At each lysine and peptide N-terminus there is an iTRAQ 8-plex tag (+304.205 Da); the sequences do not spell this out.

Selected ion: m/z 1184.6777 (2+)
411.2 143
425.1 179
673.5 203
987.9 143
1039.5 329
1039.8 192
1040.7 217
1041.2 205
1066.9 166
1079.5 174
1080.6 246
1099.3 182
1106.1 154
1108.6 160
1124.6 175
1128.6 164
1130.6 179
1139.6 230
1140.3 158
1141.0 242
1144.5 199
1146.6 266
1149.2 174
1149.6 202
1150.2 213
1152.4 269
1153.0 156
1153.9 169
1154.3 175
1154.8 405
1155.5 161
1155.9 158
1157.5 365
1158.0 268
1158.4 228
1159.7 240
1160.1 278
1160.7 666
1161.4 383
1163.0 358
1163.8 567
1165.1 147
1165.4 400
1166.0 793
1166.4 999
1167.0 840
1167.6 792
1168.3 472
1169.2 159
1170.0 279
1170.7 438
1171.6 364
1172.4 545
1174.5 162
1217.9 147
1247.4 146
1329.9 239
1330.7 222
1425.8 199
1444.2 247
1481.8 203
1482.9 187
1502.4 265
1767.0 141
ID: IIAATIENAQPILQIDNAR
P(correct): 0.90
Formula: C97[13C]7H178N29[15N]O32
Theoretical neutral mass: 2367.3429 Da
Intensity explained: 15%
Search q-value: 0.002
Taxon: Homo sapiens
Measured neutral mass: 2367.341 Da
Residues the ladder does not order: I1-A3, T5-I6, E7-N8, P11-R19
Fragment matches:
1039.5	y9
1167.6	y10
1481.8	y13
1767.0	y16
673.5	b4
1130.6	b8
1329.9	b10
1149.6	y10-H2O
1330.7	b10 isotope
1482.9	y13 isotope

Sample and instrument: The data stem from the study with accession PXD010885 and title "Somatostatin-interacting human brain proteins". This one is from Homo sapiens. Sample conditions: material: brain frontal lobe extract; clinical group: non-dementia postmortem; extract: streptavidin affinity capture eluate with biotinylated somatostatin peptide baits; mixed baits: SST28, SST14, SST14Δ7–10 control. Enzyme used for proteolysis: trypsin. The instrument was Orbitrap Fusion ETD, and the fragmentation method was CID. The fragment scans are low resolution (about ±0.5 m/z).